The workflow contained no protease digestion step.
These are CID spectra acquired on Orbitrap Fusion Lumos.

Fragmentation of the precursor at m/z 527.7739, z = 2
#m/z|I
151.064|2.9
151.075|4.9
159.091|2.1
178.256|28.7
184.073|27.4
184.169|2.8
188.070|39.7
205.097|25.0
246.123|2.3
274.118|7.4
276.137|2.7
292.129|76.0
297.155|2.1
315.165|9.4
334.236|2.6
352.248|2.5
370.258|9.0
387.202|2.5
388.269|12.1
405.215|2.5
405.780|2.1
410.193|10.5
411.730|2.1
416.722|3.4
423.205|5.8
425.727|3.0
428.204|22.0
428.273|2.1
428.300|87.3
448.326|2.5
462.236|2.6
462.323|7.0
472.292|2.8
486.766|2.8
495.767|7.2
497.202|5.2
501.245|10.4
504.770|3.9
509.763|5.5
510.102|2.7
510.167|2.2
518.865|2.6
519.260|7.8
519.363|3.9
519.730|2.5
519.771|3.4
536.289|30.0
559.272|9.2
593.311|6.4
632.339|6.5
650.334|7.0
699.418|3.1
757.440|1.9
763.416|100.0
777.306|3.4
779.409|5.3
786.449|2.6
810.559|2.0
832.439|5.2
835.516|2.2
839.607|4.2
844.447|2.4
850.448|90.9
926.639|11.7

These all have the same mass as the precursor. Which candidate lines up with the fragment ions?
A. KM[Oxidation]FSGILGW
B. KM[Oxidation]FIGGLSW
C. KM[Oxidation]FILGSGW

Result: B, KM[Oxidation]FIGGLSW. Number of matched b and y ions: 7 for A, 15 for B and 9 for C.

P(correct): 99%
What each peak is: 159.091 is W immonium; 205.097 is y1; 274.118 is y2-H2O; 276.137 is b2; 292.129 is y2; 315.165 is int(GGLS); 387.202 is y3-H2O; 405.215 is y3; 416.722 is b8-H2O^2+; 423.205 is b3; 425.727 is b8^2+; 462.236 is y4; 472.292 is b4-CH4SO; 501.245 is y5-H2O; 519.260 is y5; 536.289 is b4; 593.311 is b5; 632.339 is y6; 650.334 is b6; 699.418 is b7-CH4SO; 763.416 is b7; 779.409 is y7; 786.449 is b8-CH4SO; 832.439 is b8-H2O; 850.448 is b8